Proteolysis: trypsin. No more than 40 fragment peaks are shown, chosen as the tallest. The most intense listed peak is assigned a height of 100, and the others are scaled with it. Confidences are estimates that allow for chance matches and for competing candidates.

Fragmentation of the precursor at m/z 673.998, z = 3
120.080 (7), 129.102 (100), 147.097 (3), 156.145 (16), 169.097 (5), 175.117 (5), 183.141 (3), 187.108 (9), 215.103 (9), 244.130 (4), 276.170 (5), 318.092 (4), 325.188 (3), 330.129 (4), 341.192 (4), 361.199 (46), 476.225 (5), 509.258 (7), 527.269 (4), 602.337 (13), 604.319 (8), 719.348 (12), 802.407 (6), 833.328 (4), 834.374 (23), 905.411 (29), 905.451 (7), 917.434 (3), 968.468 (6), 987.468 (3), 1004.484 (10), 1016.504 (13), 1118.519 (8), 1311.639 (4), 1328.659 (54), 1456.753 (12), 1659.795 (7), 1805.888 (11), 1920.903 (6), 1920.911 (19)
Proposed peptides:
#1 VDDSFKPLNVADDKDWR, probability 99%
PTMs: none; Theoretical neutral mass: 2018.9698 Da
Peak assignments: 120.080 [F immonium], 175.117 [y1], 187.108 [a2], 215.103 [b2], 244.130 [DK internal], 276.170 [FK internal], 318.092 [DDS internal], 325.188 [PLN internal], 330.129 [b3], 361.199 [y2], 476.225 [y3], 604.319 [y4], 719.348 [y5], 802.407 [y13²⁺], 834.374 [y6], 905.411 [y7], 1004.484 [y8], 1016.504 [b9], 1118.519 [y9], 1311.639 [y11-NH3], 1328.659 [y11], 1456.753 [y12], 1659.795 [b15], 1805.888 [y15], 1920.911 [y16]